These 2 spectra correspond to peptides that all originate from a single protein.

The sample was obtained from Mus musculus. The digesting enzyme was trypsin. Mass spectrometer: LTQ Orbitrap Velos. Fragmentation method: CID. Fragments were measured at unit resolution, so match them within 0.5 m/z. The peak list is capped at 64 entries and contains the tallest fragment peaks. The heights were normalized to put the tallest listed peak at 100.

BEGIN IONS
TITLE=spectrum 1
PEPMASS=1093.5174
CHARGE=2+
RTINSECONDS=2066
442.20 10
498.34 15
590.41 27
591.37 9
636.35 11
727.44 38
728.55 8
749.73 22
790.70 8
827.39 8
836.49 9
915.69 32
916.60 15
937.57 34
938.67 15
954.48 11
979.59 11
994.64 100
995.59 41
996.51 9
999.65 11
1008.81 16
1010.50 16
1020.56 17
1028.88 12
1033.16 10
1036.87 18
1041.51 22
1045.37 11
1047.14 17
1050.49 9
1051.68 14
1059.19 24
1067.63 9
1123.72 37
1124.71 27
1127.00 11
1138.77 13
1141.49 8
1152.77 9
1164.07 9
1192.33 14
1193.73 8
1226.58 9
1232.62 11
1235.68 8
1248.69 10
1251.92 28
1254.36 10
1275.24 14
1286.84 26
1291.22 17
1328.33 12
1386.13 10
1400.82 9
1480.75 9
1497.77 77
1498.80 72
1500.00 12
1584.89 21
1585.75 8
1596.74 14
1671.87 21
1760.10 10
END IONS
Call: NGGQASSSPNYEGPLHSLQSR
Estimated probability: 99%
Ions assigned:
590.41  y5
727.44  y6
937.57  y8
994.64  y9
1123.72  y10
1286.84  y11
1400.82  y12
1497.77  y13
749.73  y13++
1584.89  y14
1671.87  y15
836.49  y15++
915.69  y17++
979.59  y18++
1596.74  b16
1480.75  y13-NH3
498.34  b6-NH3
1232.62  b13-NH3
790.70  b16-NH3++
591.37  y5 isotope
728.55  y6 isotope
938.67  y8 isotope
995.59  y9 isotope
1124.71  y10 isotope
1498.80  y13 isotope
1585.75  y14 isotope

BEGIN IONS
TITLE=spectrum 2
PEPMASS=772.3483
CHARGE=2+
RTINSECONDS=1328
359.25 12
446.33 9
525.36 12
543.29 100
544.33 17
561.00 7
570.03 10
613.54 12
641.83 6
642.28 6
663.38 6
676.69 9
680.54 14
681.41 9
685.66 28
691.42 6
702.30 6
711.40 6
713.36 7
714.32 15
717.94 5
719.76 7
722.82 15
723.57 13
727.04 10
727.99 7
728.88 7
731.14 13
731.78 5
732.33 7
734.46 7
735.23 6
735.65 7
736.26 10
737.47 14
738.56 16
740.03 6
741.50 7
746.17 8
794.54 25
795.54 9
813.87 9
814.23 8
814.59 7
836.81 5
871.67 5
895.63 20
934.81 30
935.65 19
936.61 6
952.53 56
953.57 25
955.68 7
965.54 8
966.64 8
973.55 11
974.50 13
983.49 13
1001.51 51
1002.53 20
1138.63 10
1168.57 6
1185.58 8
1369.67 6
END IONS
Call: SSSGSWGTGGHPSPSR
Estimated probability: 99%
Ions assigned:
359.25  y3
446.33  y4
543.29  y5
680.54  y6
737.47  y7
794.54  y8
895.63  y9
952.53  y10
1138.63  y11
570.03  y11++
613.54  y12++
728.88  y15++
1001.51  b11
1185.58  b13
525.36  y5-H2O
663.38  y6-NH3
983.49  b11-H2O
973.55  a11
685.66  y14++ or b15++
544.33  y5 isotope
795.54  y8 isotope
953.57  y10 isotope
1002.53  b11 isotope

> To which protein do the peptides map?
Transcription factor 4 (Tcf4, Q60722).

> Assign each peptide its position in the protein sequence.
SSSGSWGTGGHPSPSR (54-69), NGGQASSSPNYEGPLHSLQSR (364-384).

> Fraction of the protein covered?
Residue count: 37 covered of 670 total (6%).